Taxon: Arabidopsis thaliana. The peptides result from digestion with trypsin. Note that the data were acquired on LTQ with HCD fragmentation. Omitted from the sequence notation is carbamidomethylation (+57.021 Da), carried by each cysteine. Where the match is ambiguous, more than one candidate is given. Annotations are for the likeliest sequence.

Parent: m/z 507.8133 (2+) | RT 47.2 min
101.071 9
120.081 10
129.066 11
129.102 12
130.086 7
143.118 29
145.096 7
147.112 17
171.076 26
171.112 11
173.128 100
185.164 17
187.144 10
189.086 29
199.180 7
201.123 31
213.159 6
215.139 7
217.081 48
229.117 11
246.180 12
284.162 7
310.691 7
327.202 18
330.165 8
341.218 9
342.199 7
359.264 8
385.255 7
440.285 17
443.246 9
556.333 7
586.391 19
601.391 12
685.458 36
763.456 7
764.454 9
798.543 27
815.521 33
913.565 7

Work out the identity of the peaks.
- y1-H2O, 129.102
- y1-NH3, 130.086
- y1, 147.112
- a2, 189.086
- b2, 217.081
- y2, 246.180
- IVN internal, 327.202
- b3, 330.165
- NLL internal, 341.218
- y3, 359.264
- IVNL internal, 440.285
- y5, 586.391
- y6, 685.458
- y7, 798.543
- y8, 913.565

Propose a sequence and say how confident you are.
TDIVNLLVK
Certainty: 99%

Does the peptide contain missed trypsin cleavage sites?
Zero missed sites.

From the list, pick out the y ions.
y1, y2, y3, y5, y6, y7 and y8.

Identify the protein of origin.
Vacuolar protein sorting-associated protein 41 homolog (VPS41, P93043), residues 823 to 831 (other genes whose proteins hold it: 4).